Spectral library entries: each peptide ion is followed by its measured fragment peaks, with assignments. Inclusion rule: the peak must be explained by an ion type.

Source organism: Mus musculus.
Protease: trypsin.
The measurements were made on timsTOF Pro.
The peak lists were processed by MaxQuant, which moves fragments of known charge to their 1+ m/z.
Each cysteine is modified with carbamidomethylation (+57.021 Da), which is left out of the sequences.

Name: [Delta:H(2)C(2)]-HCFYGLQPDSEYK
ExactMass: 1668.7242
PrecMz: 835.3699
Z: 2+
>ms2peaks
[310.178:50] y(2)
[402.674:32] b(6)²⁺
[439.218:37] y(3)
[453.163:26] b(3)-H2O
[471.179:52] b(3)
[634.240:24] b(4)
[691.264:32] b(5)
[738.327:204] y(6)
[904.408:23] a(7)
[915.388:32] b(7)-NH3
[932.393:54] b(7)
[1036.493:91] y(9)
[1506.652:30] y(12)
[1669.726:999] precursor
END
Match probability: 85%

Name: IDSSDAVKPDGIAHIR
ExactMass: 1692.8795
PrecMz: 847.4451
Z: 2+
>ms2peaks
[405.121:14] DSSD internal
[571.232:52] b(6)-H2O
[589.244:68] b(6)
[591.279:13] b(12)-NH3²⁺
[646.355:22] y(12)²⁺
[660.322:30] a(7)
[666.401:111] y(6)
[670.300:34] b(7)-H2O
[688.312:35] b(7)
[764.396:10] y(7)-NH3
[781.431:24] y(7)
[790.894:25] y(15)²⁺
[878.480:510] y(8)
[1006.576:209] y(9)
[1105.637:46] y(10)
[1176.686:47] y(11)
[1465.768:136] y(14)
[1693.881:999] precursor
END
Match probability: 99%